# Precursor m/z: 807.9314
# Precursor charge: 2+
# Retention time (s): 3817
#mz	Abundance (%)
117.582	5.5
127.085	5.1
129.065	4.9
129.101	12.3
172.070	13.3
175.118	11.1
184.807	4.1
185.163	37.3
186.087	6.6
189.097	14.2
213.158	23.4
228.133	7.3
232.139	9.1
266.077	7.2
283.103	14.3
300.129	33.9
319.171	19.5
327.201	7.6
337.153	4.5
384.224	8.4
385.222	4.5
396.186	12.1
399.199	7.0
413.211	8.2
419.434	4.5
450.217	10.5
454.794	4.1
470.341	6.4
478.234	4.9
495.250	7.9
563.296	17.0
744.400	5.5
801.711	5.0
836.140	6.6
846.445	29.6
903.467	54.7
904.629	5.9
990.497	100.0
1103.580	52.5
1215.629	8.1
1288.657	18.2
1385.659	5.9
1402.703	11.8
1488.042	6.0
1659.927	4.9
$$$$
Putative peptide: VLNGQLSGPSVLMSGR
Probability correct: 99%
Modified residues: none
Calculated mass: 1613.8559 Da
Mass error: -4.8 ppm
Bond coverage: 11 of 15
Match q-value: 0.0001
Precursor neutral mass: 1613.848 Da
Marked peaks: y1 +R 175.118; y2 +G 232.139; y3 +S 319.171; y5 +LM 563.296; y8 +PSV 846.445; y9 +G 903.467; y10 +S 990.497; y11 +L 1103.580; y13 +GQ 1288.657; y14 +N 1402.703; b2 +VL 213.158; b3 +N 327.201; b4 +G 384.224; b5-NH3 495.250; a2 185.163; internal NG 172.070; internal GQ 186.087; internal LN 228.133; internal NGQ 300.129; internal LNGQ 413.211

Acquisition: The sample derives from Nitrospira moscoviensis. The sample: run type: fraction series; strain: M-1; genome: NZ_CP011801.1; material: cells; medium: NOB mineral salts medium with nitrite; setting: membrane bioreactor, steady state; extract: soluble protein fraction, high pH reversed-phase fractionated; fraction: high pH fraction 7. Enzymatic digestion was performed using trypsin. MS/MS acquired on Q Exactive.